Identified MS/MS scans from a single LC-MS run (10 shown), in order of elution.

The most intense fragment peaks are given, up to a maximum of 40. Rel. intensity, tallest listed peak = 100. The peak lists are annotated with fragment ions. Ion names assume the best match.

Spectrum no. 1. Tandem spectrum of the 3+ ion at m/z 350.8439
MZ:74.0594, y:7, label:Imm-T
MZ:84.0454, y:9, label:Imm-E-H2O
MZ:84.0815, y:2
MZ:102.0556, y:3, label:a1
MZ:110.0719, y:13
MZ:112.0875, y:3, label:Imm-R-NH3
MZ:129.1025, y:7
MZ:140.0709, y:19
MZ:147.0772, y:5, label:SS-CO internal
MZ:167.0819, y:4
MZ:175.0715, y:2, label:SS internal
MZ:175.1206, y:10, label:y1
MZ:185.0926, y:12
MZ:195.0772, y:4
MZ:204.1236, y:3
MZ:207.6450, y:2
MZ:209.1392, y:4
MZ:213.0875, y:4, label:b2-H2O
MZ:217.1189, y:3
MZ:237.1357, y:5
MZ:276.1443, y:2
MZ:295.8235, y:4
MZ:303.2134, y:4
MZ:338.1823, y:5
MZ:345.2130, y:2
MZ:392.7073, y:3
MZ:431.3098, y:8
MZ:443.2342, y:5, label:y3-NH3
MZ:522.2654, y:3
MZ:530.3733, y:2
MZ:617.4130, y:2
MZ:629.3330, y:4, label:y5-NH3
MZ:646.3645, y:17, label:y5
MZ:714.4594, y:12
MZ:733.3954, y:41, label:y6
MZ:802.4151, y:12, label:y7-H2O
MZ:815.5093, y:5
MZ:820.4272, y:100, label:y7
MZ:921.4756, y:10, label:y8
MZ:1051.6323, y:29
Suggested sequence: ETSSSVRER, high, 99%
Observed mass: 1049.510 Da
Looks chimeric with: HVTPSVKKR/3 at m/z 351.22, with b2 237.1357, y2 303.2134, b3 338.1823, y3 431.3098, b5 522.2654, y5 617.4130, y6 714.4594, y7 815.5093

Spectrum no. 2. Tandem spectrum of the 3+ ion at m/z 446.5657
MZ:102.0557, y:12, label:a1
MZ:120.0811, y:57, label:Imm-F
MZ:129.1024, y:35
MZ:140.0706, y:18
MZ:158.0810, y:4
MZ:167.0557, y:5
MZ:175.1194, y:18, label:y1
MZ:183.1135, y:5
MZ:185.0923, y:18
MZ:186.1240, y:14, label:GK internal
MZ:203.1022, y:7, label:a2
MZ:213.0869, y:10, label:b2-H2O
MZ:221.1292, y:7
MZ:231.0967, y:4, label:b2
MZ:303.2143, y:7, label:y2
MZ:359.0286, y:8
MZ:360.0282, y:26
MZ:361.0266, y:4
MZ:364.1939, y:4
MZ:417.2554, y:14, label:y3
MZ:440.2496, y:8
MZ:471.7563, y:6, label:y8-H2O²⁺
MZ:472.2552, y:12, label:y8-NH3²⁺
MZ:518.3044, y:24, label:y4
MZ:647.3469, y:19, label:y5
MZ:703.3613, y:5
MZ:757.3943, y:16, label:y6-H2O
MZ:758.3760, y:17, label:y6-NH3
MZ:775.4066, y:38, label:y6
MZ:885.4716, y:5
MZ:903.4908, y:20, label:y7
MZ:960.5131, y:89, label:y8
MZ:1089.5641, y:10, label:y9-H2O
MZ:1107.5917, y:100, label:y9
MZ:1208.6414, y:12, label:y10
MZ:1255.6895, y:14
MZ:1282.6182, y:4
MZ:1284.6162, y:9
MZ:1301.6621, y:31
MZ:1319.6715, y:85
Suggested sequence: ETFGKQETNKR, high, 99%
Observed mass: 1336.675 Da

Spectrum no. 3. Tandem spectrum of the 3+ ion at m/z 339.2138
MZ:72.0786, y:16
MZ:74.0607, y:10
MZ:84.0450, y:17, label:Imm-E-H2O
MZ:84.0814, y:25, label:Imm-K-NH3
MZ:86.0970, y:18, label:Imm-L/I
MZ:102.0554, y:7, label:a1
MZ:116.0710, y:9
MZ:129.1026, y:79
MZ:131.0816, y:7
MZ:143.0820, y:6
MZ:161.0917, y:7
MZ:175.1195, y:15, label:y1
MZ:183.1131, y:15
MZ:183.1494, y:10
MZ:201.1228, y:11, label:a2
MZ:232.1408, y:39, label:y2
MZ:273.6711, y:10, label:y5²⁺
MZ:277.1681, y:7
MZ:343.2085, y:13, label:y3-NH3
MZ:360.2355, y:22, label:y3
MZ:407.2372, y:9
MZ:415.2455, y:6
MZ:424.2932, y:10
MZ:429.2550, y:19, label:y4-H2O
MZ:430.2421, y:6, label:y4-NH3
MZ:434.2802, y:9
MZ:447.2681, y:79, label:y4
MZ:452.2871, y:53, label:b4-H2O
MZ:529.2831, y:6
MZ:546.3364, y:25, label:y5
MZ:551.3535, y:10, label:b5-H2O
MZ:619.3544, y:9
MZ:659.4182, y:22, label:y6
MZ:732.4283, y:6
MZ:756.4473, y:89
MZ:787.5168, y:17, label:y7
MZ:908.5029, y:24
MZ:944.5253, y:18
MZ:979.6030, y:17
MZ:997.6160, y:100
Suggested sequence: EVKIVSKGR, high, 99%
Observed mass: 1014.620 Da

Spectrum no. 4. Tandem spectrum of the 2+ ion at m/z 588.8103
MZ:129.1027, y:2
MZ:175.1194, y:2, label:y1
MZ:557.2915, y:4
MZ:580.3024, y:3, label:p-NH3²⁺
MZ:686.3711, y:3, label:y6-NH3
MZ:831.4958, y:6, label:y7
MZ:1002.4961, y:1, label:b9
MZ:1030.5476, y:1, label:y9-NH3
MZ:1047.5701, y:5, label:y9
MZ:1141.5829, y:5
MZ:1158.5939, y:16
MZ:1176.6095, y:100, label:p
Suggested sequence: ESEKPRGFAR, fairly high, 90%
Observed mass: 1175.606 Da

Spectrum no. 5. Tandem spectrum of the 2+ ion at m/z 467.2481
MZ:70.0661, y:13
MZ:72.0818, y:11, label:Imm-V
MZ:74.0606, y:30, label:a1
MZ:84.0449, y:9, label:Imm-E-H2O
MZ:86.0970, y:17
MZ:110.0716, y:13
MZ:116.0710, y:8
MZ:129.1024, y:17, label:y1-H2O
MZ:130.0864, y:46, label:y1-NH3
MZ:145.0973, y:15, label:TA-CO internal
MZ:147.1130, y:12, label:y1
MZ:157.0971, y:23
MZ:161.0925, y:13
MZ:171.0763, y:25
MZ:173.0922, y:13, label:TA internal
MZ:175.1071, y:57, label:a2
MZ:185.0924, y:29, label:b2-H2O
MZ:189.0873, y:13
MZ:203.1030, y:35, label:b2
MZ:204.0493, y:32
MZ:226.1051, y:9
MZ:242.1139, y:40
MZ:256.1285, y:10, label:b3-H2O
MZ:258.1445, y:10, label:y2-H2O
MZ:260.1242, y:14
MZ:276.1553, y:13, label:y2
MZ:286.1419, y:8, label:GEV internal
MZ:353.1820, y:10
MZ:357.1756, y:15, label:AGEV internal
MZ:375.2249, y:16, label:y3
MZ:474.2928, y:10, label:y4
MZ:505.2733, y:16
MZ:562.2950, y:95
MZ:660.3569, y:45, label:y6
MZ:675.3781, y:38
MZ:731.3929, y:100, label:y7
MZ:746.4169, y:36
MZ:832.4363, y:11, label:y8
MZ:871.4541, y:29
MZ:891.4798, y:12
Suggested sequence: TTAGEVVEK, high, 99%
Observed mass: 932.482 Da

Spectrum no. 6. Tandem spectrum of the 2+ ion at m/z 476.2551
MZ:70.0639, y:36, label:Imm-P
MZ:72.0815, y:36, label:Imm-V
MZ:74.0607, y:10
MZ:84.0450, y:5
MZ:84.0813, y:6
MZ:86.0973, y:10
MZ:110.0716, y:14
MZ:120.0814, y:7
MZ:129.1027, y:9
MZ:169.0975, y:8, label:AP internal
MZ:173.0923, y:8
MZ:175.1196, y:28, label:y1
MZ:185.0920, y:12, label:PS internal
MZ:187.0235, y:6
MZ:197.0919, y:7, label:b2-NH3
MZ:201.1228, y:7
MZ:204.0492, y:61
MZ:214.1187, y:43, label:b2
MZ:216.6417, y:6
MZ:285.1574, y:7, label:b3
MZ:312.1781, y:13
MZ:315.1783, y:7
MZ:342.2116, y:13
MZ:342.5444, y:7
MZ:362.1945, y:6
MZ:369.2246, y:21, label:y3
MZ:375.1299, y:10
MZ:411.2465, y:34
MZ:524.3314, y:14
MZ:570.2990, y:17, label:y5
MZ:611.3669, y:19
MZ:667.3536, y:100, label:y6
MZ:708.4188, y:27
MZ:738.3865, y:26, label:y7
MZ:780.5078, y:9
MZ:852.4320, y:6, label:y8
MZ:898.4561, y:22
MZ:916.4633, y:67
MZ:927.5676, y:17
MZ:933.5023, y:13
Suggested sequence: VNAPSNPPR, high, 99%
Observed mass: 950.496 Da

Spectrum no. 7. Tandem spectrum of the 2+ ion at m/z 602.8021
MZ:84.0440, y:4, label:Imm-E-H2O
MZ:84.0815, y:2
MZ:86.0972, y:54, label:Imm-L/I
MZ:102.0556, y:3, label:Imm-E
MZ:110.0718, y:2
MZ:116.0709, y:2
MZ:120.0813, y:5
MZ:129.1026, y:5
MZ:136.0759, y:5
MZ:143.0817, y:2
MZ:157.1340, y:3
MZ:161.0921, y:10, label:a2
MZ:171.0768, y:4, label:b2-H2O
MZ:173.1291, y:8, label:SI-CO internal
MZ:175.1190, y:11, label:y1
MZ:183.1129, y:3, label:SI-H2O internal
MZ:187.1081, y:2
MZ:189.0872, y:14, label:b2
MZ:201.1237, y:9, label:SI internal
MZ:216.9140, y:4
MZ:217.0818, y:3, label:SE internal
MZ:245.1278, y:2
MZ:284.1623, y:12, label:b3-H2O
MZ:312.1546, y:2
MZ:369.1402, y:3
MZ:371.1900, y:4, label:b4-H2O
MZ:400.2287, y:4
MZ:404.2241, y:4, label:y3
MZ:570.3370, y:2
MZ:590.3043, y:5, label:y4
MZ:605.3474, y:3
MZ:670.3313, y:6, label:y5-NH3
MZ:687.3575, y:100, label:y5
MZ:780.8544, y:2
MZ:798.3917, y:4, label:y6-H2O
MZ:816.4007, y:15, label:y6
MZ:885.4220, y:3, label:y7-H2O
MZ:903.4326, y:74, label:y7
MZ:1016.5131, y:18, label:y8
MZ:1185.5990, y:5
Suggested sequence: TSISEPWTQR, high, 99%
Observed mass: 1203.590 Da

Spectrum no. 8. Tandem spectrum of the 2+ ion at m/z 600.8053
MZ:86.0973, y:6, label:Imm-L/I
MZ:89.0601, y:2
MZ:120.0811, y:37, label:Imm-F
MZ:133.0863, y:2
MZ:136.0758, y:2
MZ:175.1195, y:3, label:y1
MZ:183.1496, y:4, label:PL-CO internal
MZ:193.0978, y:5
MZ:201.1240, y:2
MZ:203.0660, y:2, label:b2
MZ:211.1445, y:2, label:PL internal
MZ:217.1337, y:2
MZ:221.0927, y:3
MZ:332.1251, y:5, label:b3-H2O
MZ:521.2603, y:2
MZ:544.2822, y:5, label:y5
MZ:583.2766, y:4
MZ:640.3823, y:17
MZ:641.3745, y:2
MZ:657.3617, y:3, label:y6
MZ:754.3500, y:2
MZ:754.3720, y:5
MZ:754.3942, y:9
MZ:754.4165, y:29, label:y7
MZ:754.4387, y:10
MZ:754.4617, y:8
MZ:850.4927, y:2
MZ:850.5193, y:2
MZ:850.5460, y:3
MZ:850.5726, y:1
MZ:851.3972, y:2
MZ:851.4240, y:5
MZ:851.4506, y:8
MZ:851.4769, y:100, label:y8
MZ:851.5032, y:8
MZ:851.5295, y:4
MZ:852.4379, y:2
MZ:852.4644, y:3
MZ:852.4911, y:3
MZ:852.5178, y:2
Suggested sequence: DSFPPLGNTPR, high, 99%
Observed mass: 1199.596 Da

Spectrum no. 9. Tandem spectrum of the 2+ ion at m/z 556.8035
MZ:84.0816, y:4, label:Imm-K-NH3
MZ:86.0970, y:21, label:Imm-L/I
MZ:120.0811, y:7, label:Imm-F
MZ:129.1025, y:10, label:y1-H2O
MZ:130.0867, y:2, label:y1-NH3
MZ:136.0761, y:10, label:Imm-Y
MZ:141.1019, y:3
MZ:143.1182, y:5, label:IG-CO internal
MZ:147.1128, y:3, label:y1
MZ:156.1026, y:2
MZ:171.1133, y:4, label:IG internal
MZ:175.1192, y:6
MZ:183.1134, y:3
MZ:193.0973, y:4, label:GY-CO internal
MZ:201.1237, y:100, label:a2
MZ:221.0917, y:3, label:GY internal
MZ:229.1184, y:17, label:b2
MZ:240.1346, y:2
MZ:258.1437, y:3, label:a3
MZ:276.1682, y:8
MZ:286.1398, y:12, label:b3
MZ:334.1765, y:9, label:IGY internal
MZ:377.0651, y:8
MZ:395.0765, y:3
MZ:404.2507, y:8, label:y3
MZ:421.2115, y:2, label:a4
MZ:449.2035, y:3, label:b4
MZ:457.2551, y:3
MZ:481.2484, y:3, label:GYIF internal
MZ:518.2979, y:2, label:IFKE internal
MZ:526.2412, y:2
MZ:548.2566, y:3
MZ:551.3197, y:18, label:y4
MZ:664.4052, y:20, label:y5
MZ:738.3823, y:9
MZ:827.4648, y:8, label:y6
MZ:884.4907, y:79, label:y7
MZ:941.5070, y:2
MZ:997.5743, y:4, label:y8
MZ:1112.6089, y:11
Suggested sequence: DIGYIFKEK, high, 99%
Observed mass: 1111.592 Da

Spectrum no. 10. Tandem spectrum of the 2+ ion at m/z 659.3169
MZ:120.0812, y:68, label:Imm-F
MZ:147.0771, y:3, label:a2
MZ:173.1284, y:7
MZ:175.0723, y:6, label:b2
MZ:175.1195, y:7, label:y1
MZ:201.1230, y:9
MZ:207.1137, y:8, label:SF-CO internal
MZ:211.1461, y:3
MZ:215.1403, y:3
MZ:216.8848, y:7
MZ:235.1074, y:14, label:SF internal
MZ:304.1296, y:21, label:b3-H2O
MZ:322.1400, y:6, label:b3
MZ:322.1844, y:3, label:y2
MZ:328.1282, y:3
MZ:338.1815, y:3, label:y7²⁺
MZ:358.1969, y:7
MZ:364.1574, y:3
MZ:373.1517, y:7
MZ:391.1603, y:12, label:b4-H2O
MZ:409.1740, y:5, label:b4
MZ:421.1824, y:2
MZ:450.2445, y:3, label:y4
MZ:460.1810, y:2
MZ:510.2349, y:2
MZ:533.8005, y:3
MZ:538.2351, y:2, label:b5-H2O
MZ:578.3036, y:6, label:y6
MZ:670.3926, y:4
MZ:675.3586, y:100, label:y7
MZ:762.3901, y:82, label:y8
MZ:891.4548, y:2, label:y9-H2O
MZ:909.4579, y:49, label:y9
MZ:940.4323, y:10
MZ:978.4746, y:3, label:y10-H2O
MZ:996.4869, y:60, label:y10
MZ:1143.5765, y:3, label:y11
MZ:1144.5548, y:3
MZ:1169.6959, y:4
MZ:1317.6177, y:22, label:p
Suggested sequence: SSFSFSPGAGAFR, high, 99%
Observed mass: 1316.619 Da

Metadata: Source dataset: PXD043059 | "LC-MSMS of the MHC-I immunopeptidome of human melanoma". Sample from Homo sapiens. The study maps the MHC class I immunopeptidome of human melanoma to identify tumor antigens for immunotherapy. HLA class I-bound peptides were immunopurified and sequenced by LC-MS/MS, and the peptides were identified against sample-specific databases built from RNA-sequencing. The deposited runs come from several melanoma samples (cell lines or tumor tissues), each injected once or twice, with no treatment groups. Recorded for this sample: extract: MHC class I immunoprecipitated peptides. No protease step here; the peptides were measured undigested. Tandem mass spectra were obtained on orbitrap.